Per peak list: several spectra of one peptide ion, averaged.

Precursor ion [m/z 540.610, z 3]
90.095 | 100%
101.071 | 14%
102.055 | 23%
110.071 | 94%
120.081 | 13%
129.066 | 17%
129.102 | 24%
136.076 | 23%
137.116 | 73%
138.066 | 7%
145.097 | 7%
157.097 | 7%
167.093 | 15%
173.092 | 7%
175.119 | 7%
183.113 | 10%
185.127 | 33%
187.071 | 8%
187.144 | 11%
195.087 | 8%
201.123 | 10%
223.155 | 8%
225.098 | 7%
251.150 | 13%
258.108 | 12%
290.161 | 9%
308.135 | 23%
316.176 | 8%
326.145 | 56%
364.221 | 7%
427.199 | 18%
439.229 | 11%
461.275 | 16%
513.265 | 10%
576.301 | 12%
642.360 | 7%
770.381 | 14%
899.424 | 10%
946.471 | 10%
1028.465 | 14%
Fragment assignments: 185.127: y1; 461.275: y3; 576.301: y4; 770.381: y6; 899.424: y7; 1028.465: y8; 258.108: int GAE; 102.055: immonium E; 110.071: immonium H; 136.076: immonium Y
Peptide call: K[Label:13C(6)15N(2)]VGAEVEEGHDYIR[Label:13C(6)15N(4)], 90%
Calculated mass: 1618.8070 Da
Protein's organism: Escherichia coli
Order not shown by the fragments: K1-V6, G9-H10, Y12-I13

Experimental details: Sample: Escherichia coli. Fragmentation = HCD.